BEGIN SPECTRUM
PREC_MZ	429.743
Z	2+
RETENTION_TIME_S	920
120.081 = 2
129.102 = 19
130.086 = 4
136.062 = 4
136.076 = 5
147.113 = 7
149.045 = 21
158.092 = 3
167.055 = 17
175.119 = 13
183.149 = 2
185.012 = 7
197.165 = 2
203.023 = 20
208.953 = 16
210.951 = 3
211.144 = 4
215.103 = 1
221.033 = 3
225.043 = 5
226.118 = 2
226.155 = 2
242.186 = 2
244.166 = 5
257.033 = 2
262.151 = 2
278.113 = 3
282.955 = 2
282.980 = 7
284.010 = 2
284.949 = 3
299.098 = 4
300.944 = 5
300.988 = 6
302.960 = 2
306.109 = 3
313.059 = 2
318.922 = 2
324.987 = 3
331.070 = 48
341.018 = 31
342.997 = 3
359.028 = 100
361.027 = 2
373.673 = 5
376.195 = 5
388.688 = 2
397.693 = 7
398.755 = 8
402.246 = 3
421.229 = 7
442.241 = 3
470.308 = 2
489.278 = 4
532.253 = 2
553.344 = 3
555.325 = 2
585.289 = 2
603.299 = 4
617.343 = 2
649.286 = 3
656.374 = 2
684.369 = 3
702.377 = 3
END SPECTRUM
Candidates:
1) RVGELER | 0.90
Mods: none
Elemental formula: C35H63N13O12
Theoretical neutral mass: 857.4719 Da
Explained intensity: 8%
Backbone bonds with an ion: 4 of 6
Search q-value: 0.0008
Source protein: Golgin subfamily A member 2 (GOLGA2, Q08379)
Neutral mass: 857.471 Da
Order taken from the database: V2-E4
Explained peaks:
175.119 y1
702.377 y6
442.241 b4
555.325 b5
684.369 b6
158.092 y1-NH3
656.374 a6
421.229 precursor-NH3 2+

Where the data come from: This one is from Homo sapiens. Sample details: strain: MOLM-14; material: cells; genotype: NRAS G12C; extract: multiplexed kinase inhibitor bead enrichment. The sample was digested using trypsin. MS2 spectra: HCD, acquired on Q Exactive HF.